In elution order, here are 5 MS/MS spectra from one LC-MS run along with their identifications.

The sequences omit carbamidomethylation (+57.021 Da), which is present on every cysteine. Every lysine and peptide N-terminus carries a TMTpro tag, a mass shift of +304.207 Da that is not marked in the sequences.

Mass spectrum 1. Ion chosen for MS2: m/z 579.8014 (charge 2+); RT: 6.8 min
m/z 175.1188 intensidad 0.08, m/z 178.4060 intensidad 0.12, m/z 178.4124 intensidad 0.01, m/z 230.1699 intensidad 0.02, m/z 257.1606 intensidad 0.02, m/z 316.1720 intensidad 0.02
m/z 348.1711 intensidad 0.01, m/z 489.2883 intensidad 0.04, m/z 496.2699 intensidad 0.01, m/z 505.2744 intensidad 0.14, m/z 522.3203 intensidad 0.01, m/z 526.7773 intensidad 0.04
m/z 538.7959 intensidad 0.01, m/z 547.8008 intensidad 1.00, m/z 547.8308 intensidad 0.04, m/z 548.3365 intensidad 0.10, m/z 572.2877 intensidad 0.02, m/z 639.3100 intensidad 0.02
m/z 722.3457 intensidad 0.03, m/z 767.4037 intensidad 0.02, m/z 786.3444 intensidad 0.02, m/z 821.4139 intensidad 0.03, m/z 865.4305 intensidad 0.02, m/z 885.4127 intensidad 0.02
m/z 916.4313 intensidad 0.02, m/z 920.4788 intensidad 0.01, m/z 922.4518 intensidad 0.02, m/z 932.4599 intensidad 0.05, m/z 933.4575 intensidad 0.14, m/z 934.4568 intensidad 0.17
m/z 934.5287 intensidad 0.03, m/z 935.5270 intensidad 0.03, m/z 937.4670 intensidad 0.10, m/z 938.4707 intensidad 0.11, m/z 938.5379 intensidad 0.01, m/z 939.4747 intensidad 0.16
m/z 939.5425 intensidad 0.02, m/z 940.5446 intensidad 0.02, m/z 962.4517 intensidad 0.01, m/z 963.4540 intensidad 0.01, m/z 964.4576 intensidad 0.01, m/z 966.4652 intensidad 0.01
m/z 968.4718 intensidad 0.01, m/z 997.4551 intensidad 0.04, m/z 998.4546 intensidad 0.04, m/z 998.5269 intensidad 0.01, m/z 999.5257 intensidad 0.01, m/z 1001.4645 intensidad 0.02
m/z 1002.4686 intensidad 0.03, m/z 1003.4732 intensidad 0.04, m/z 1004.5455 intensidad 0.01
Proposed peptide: SSCM[Oxidation]VVR [90%]
Error: +2.1 ppm
Intensity explained: 41%
Stretches of unproven order: S1-C3
Fragment annotation: 175.1188 (y1); 257.1606 (y2-NH3); 547.8008 (parent-CH4SO²⁺); 639.3100 (b3); 722.3457 (b4-CH4SO); 786.3444 (b4); 821.4139 (b5-CH4SO); 885.4127 (b5); 920.4788 (b6-CH4SO); 966.4652 (b6-H2O)

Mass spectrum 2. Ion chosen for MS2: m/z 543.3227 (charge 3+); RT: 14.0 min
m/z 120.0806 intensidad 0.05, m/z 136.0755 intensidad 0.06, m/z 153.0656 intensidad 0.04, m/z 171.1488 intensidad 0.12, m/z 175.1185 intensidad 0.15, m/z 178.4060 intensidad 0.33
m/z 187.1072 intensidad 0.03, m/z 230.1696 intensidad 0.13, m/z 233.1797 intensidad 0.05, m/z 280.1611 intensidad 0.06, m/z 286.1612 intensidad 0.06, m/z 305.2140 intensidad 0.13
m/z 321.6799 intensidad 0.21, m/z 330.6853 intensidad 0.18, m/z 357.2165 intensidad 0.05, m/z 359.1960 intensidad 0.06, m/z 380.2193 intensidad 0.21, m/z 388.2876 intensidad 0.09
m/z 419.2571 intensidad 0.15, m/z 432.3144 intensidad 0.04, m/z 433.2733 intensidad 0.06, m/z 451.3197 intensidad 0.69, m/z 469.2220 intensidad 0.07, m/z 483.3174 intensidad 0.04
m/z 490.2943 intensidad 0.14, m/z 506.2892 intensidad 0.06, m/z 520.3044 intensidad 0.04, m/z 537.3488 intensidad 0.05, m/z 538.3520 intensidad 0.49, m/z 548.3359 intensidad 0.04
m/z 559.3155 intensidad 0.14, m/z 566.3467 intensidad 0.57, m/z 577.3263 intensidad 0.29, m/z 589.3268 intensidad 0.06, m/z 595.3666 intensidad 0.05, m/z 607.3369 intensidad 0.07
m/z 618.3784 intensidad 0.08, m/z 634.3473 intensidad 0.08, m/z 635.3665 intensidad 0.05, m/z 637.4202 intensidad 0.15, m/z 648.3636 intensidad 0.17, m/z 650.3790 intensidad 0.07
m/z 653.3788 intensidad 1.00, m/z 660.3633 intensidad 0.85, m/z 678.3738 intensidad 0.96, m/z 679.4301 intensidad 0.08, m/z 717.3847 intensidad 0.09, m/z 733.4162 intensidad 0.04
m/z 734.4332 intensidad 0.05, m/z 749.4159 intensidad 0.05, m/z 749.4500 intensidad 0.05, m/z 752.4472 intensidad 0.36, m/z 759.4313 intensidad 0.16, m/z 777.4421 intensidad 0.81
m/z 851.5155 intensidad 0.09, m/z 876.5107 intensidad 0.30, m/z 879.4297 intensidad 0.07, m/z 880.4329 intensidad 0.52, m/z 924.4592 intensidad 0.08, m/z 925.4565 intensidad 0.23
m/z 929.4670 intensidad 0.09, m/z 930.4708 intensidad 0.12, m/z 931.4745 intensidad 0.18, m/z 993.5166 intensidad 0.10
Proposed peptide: NASTVVVSDK [99%]
Error: +1.5 ppm
Intensity explained: 58%
Stretches of unproven order: none
Fragment annotation: 187.1072 (internal VS); 305.2140 (intact tag); 419.2571 (b1); 451.3197 (y1); 490.2943 (b2); 548.3359 (y2-H2O); 559.3155 (b3-H2O); 566.3467 (y2); 577.3263 (b3); 635.3665 (y3-H2O); 650.3790 (a4); 653.3788 (y3); 660.3633 (b4-H2O); 678.3738 (b4); 734.4332 (y4-H2O); 749.4500 (a5); 752.4472 (y4); 759.4313 (b5-H2O); 777.4421 (b5); 851.5155 (y5); 876.5107 (b6)

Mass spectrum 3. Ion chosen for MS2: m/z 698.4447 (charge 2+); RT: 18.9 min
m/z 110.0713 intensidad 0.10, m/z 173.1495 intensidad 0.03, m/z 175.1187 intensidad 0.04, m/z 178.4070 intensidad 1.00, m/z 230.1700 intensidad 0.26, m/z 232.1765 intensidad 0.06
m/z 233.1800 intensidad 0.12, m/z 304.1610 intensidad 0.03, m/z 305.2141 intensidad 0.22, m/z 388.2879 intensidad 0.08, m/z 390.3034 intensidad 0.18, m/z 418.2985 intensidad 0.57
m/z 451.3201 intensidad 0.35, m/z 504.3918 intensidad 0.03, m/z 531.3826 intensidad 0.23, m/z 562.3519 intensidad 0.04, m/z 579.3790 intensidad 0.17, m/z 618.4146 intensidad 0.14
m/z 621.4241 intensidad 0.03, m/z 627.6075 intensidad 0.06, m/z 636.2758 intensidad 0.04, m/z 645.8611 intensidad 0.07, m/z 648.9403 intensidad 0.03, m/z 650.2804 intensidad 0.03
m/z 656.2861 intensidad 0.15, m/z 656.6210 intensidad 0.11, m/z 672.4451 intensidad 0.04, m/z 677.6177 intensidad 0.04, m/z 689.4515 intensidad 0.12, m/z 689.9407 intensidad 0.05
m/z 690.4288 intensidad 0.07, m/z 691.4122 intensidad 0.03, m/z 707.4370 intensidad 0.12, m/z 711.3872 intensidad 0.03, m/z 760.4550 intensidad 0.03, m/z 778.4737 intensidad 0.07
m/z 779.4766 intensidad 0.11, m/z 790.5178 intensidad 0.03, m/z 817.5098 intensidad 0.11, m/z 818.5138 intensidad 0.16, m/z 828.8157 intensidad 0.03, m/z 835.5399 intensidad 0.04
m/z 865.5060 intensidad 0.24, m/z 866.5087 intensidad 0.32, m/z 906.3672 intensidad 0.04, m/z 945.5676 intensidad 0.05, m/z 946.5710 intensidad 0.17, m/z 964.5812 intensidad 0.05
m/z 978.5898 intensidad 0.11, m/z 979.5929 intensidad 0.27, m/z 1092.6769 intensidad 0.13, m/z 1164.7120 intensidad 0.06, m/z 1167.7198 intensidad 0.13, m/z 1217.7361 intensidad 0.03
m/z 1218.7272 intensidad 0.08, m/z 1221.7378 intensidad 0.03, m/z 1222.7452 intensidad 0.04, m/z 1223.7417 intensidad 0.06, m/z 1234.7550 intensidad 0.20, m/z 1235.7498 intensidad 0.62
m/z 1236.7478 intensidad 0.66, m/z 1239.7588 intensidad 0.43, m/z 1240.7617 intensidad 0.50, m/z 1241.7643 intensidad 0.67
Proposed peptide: LISAQQK [99%]
Error: +0.4 ppm
Intensity explained: 27%
Stretches of unproven order: none
Fragment annotation: 305.2141 (intact tag); 390.3034 (a1); 418.2985 (b1); 451.3201 (y1); 531.3826 (b2); 562.3519 (y2-NH3); 579.3790 (y2); 618.4146 (b3); 689.4515 (b4); 707.4370 (y3); 778.4737 (y4); 817.5098 (b5); 865.5060 (y5); 945.5676 (b6); 978.5898 (y6)

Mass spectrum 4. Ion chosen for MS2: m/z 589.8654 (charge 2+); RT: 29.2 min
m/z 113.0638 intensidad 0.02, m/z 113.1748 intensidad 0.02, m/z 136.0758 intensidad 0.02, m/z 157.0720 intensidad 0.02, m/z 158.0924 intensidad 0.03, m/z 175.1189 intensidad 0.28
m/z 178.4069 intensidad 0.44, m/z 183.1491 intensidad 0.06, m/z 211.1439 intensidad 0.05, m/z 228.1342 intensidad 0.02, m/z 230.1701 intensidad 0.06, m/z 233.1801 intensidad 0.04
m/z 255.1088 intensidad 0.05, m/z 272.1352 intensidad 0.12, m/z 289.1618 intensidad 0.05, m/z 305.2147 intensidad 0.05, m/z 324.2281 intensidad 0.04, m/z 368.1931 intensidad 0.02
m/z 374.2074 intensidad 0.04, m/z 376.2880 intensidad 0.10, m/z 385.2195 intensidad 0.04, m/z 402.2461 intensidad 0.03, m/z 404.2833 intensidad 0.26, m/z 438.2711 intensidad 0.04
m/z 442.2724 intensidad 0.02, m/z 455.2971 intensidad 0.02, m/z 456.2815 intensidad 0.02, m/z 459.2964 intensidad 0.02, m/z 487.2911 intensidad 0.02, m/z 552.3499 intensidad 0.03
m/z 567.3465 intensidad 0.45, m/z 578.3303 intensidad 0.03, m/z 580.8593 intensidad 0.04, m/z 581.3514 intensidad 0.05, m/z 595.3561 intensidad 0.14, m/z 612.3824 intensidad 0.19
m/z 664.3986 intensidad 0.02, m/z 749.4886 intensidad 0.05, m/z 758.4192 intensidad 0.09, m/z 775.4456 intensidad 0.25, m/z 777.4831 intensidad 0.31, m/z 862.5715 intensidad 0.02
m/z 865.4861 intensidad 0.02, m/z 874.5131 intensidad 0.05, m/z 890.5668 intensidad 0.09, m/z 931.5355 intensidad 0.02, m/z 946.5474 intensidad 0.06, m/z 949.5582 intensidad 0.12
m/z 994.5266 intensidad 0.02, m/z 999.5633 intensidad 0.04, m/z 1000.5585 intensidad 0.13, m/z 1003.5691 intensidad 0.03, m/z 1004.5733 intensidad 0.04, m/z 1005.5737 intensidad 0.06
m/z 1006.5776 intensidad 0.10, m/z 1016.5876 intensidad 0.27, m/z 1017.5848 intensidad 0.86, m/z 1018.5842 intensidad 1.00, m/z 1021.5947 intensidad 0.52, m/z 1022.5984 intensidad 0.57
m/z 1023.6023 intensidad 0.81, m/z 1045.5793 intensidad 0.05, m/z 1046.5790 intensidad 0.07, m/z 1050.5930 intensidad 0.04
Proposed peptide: VYPLINR [99%]
Error: +1.6 ppm
Intensity explained: 33%
Stretches of unproven order: none
Fragment annotation: 136.0758 (immonium Y); 158.0924 (y1-NH3); 175.1189 (y1); 272.1352 (y2-NH3); 289.1618 (y2); 305.2147 (intact tag); 324.2281 (internal PLI); 374.2074 (internal YPL); 376.2880 (a1); 385.2195 (y3-NH3); 402.2461 (y3); 404.2833 (b1); 438.2711 (internal PLIN); 487.2911 (internal YPLI); 567.3465 (b2); 580.8593 (parent-H2O²⁺); 581.3514 (parent-NH3²⁺); 595.3561 (y5-NH3); 612.3824 (y5); 664.3986 (b3); 749.4886 (a4); 758.4192 (y6-NH3); 775.4456 (y6); 777.4831 (b4); 862.5715 (a5); 890.5668 (b5)

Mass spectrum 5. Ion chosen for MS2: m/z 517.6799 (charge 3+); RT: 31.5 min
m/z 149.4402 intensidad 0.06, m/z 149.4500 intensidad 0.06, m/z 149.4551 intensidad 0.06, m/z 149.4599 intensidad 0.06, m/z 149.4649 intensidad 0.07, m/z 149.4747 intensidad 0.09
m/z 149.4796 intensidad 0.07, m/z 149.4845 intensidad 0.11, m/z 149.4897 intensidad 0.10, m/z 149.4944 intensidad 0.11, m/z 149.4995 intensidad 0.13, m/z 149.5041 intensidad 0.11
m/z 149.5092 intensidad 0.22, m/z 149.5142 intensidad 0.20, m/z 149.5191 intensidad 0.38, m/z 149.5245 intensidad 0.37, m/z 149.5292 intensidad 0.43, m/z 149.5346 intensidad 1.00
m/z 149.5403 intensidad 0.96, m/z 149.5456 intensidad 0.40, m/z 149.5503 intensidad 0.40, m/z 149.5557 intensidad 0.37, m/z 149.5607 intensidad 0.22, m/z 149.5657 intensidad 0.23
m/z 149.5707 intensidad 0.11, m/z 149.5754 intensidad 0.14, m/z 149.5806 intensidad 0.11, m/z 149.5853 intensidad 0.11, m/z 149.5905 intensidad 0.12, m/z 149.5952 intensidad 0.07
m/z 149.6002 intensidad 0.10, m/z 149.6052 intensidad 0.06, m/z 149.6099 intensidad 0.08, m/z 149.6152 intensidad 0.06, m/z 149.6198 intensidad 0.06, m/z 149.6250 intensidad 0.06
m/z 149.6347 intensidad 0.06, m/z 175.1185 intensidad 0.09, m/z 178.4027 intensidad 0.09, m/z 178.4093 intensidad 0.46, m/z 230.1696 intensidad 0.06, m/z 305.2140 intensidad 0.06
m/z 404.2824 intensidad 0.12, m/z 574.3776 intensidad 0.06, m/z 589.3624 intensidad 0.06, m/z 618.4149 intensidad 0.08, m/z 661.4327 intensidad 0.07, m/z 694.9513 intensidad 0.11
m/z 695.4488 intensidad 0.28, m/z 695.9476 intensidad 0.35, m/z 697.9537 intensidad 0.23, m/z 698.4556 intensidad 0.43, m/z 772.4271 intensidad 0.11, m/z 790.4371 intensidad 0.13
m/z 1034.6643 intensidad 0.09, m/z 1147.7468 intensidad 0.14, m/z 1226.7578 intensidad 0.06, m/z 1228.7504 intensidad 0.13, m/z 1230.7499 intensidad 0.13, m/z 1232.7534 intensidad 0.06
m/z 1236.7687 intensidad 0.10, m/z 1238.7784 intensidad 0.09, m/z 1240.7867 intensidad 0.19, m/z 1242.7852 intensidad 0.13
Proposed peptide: VITLVKNR [90%]
Error: +0.9 ppm
Intensity explained: 6%
Stretches of unproven order: L4-N7
Fragment annotation: 175.1185 (y1); 305.2140 (intact tag); 404.2824 (b1); 574.3776 (y7²⁺); 618.4149 (b3); 1034.6643 (y6); 1147.7468 (y7)

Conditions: Taxonomy: Homo sapiens. The proteins had been digested by trypsin. Spectra were acquired by HCD fragmentation; the instrument was Orbitrap Fusion Lumos.